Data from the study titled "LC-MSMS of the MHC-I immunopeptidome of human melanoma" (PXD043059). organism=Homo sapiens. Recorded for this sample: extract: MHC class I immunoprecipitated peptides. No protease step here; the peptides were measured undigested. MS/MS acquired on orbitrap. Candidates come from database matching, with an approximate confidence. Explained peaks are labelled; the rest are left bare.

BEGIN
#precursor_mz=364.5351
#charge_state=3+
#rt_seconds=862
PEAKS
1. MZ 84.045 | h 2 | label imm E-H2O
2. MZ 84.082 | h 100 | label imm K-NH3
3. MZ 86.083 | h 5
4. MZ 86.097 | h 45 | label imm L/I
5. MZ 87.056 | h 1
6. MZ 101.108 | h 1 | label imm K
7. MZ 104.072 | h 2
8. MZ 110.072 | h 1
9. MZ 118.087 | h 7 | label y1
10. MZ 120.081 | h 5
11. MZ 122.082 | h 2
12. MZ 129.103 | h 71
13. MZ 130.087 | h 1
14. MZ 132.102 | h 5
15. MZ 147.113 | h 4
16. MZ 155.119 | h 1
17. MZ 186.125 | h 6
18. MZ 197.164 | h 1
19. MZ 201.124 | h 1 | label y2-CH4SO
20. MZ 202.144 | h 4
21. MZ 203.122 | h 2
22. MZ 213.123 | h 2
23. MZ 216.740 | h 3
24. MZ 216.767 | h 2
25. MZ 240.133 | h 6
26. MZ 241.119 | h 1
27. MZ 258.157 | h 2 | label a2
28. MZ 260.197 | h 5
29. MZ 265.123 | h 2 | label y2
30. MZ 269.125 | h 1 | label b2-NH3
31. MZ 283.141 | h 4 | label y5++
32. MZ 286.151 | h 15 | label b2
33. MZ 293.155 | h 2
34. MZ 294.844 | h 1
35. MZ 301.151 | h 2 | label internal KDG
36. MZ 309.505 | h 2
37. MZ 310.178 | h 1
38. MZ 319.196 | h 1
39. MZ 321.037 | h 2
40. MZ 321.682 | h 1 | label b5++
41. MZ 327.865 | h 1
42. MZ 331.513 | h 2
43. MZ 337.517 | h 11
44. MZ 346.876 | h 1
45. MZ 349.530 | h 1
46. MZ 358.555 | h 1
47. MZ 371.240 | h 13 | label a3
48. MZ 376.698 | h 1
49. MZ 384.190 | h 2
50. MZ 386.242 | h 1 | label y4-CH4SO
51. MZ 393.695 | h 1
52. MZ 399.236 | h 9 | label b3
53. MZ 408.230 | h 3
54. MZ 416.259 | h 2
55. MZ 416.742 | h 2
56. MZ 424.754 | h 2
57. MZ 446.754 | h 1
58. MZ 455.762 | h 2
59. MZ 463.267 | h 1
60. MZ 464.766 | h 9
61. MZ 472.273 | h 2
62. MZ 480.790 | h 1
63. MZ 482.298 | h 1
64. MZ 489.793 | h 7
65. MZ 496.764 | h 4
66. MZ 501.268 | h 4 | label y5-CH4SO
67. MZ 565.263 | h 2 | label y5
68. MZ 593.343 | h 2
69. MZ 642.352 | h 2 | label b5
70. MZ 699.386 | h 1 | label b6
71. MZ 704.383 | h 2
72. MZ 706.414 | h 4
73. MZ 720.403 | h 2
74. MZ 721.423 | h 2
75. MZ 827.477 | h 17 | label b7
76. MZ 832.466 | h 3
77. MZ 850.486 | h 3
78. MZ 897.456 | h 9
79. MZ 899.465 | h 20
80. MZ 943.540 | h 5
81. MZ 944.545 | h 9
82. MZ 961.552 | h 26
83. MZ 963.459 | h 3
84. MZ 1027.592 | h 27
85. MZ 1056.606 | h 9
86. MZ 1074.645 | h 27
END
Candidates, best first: {"REIKDGKM[Oxidation]V": 0.99}
Molecular formula: C45H82N14O15S | Monoisotopic mass: 1090.5805 Da | Matched intensity: 40% | Species: Homo sapiens | Neutral mass: 1090.583 Da | Residues whose order the peaks leave open: R1-E2